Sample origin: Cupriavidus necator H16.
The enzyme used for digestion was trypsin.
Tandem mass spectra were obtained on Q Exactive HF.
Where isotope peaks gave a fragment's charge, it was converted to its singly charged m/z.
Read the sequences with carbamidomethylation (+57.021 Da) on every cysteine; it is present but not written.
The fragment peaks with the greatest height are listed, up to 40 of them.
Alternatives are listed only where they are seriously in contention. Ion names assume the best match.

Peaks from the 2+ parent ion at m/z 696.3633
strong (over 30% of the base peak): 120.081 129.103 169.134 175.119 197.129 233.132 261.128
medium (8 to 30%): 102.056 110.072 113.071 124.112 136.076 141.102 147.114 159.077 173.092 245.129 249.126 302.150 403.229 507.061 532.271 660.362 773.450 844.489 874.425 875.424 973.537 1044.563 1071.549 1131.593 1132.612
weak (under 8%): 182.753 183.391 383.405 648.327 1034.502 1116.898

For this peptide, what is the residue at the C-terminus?
R, that is, arginine.

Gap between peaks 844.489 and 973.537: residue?
The residue matching the gap of 129.048 is glutamate (E), residue mass 129.043.

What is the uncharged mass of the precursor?
Subtract 1.00728 from the m/z and multiply the result by 2: 1390.712 Da.

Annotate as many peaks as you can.
102.056 Imm-E, 175.119 y(1), 197.129 b(2)-CH4SO, 233.132 a(2), 261.128 b(2), 403.229 y(3), 532.271 y(4), 660.362 y(5), 773.450 y(6), 844.489 y(7), 973.537 y(8), 1044.563 y(9), 1131.593 y(10)

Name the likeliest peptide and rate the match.
M[+15.9949]LSAEALKEIDR - 99%

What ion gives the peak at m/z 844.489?
m/z 844.489: y(7), the last 7 residues (ALKEIDR), charge 1+.

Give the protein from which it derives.
NADH dehydrogenase chain E (nuoE, Q0KCS6), residues 3 to 14.